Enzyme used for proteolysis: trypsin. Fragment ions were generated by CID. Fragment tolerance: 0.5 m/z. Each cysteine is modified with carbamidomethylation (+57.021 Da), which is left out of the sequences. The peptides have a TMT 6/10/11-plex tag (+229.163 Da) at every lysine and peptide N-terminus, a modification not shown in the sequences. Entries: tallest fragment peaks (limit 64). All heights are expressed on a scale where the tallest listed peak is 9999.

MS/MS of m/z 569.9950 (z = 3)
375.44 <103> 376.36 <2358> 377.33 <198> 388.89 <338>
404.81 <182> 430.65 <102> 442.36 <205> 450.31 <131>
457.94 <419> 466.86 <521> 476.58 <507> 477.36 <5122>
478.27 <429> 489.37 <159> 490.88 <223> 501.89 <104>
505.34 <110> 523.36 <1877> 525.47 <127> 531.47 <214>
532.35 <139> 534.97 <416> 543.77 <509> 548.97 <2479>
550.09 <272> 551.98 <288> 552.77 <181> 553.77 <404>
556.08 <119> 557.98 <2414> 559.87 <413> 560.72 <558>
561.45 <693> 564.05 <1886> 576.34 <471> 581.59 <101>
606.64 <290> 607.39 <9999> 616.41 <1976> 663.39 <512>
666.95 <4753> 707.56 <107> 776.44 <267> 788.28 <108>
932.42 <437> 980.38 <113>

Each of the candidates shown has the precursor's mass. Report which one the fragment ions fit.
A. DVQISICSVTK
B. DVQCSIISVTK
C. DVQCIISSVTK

B

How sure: secure
Peak identities: y1 376.36, y1 M+1 377.33, y5++ 388.89, b6++ 466.86, y2 477.36, y2 M+1 478.27, b7++ 523.36, b8-H2O++ 557.98, y8-H2O++ 559.87, precursor-H2O+++ 564.05, y3 576.34, b9-H2O++ 607.39, b9++ 616.41, y4 663.39, b10++ 666.95, y5 776.44, b6 932.42